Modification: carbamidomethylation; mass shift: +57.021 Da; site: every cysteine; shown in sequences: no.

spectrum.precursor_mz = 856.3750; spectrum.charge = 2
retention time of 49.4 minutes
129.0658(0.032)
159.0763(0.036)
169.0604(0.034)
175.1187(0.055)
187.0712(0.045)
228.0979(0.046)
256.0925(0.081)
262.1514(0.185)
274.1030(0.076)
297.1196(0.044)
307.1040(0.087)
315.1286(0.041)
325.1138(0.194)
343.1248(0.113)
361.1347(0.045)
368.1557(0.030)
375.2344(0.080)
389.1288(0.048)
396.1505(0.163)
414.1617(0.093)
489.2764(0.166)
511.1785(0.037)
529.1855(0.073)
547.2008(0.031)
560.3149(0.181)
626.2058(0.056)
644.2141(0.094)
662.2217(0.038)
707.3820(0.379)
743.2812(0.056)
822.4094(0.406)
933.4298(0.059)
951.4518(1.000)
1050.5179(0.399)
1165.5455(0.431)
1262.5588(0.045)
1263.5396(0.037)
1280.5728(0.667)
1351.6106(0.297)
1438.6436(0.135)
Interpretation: EGSSADDVEDFANISR (99%)
Chemical formula: C69H106N20O31
Monoisotopic mass: 1710.7333 Da
Precursor error: +1.3 ppm
Backbone bonds with an ion: 14 of 15
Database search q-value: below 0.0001
From protein: EDE1 protein (SMACR_08160, A0A8S8ZCT8)
Fragment ions:
129.0658(0.032) "unknown"
159.0763(0.036) "a2+"
169.0604(0.034) "b2-H2O+"
175.1187(0.055) "y1+"
187.0712(0.045) "b2+"
228.0979(0.046) "unknown"
256.0925(0.081) "b3-H2O+"
262.1514(0.185) "y2+"
274.1030(0.076) "b3+"
297.1196(0.044) "unknown"
307.1040(0.087) "unknown"
315.1286(0.041) "unknown"
325.1138(0.194) "unknown"
343.1248(0.113) "b4-H2O+"
361.1347(0.045) "b4+"
368.1557(0.030) "unknown"
375.2344(0.080) "y3+"
389.1288(0.048) "SADD internal"
396.1505(0.163) "unknown"
414.1617(0.093) "b5-H2O+"
489.2764(0.166) "y4+"
511.1785(0.037) "unknown"
529.1855(0.073) "b6-H2O+"
547.2008(0.031) "b6+"
560.3149(0.181) "y5+"
626.2058(0.056) "unknown"
644.2141(0.094) "b7-H2O+"
662.2217(0.038) "b7+"
707.3820(0.379) "y6+"
743.2812(0.056) "b8-H2O+"
822.4094(0.406) "y7+"
933.4298(0.059) "unknown"
951.4518(1.000) "y8+"
1050.5179(0.399) "y9+"
1165.5455(0.431) "y10+"
1262.5588(0.045) "y11-H2O+"
1263.5396(0.037) "y11-NH3+"
1280.5728(0.667) "y11+"
1351.6106(0.297) "y12+"
1438.6436(0.135) "y13+"

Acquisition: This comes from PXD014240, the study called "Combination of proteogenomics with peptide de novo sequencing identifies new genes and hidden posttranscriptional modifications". The biological material was derived from Sordaria macrospora. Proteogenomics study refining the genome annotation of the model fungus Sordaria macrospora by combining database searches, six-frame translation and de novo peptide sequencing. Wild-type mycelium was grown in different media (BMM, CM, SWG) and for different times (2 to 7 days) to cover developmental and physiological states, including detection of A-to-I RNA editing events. Recorded for this sample: strain: R19027 (wild type); genotype: wild type; genome: PRJNA391581; material: mycelium; time: 7 days; medium: BMM liquid medium; method: trypsin digestion, pH 8. Proteins were cut into peptides with trypsin.